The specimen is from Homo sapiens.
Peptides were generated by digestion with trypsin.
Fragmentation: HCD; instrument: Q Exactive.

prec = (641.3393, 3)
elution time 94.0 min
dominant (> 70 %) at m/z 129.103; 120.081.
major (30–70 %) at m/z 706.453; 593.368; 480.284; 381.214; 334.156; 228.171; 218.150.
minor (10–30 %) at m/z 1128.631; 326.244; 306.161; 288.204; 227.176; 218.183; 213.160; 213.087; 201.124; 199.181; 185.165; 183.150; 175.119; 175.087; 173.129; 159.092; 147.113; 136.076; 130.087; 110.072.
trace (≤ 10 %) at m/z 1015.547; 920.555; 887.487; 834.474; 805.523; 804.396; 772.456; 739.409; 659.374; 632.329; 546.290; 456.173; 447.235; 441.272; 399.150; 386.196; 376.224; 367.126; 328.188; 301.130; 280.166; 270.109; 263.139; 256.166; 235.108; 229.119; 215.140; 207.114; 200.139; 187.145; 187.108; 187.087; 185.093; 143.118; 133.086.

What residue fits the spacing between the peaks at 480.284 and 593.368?
It works out to 113.084, which fits leucine or isoleucine (L/I) (residue mass 113.084).

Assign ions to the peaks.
{"y1 +K": 147.113, "y2 +A": 218.150, "y3 +Y": 381.214, "y4 +V": 480.284, "y5 +I": 593.368, "y6 +L": 706.453, "y7 +V": 805.523, "y8 +D": 920.555, "b2 +FW": 334.156, "y1-18": 129.103, "y1-17": 130.087, "y2-18": 200.139, "y2-17": 201.124, "a2": 306.161, "int PD-28": 185.093, "int VL-28": 185.165, "int IT-28": 187.145, "int LI-28": 199.181, "int YA-28": 207.114, "int PD": 213.087, "int VL": 213.160, "int IT": 215.140, "int LI": 227.176, "int YA": 235.108, "int VY": 263.139, "int GPD": 270.109, "int VLI": 326.244, "int DVL": 328.188, "int IVY": 376.224, "int PDAD": 399.150, "int DVLI": 441.272, "imm F": 120.081, "imm Y": 136.076, "imm W": 159.092}

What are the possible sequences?
FWITNGPDADVLIVYAK, very high, 99%

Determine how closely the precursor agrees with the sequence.
The mass error is -1.3 ppm, as the calculated m/z is 641.3401.

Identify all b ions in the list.
b2.

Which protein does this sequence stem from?
Isovaleryl-CoA dehydrogenase, mitochondrial (IVD, P26440), residues 197 to 213.